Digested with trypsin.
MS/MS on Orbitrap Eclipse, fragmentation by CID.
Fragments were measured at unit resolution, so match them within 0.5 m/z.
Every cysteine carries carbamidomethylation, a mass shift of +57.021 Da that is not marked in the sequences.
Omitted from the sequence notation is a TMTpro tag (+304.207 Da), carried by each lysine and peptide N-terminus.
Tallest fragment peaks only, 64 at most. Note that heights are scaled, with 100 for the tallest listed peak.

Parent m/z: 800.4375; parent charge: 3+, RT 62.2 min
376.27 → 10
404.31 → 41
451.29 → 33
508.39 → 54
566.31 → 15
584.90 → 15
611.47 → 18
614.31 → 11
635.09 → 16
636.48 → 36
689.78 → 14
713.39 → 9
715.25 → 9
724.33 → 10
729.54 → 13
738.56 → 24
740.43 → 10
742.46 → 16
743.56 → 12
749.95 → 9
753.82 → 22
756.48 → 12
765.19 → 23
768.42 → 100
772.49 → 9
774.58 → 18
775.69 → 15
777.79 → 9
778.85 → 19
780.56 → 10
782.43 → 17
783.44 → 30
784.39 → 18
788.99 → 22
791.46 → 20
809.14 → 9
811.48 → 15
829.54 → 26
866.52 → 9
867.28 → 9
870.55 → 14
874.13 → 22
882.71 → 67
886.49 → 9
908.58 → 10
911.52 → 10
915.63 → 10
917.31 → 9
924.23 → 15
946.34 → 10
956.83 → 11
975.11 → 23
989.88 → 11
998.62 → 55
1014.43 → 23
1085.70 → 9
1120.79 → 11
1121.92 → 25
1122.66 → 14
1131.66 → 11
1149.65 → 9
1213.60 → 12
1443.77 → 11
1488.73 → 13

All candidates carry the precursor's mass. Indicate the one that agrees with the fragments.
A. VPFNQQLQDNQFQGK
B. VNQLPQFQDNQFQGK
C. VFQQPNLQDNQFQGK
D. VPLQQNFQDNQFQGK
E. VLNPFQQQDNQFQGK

D (VPLQQNFQDNQFQGK).

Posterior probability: 99%
Fragment matches:
882.71 → b12++
998.62 → y14++
508.39 → y2
404.31 → b1
636.48 → y3
451.29 → y1
783.44 → y4
829.54 → y11++
975.11 → b14++
784.39 → y4 M+1
742.46 → b4
635.09 → y8++
566.31 → b7++
870.55 → b5
1488.73 → b10
1131.66 → b7
614.31 → b3
376.27 → a1
911.52 → y5
809.14 → b11++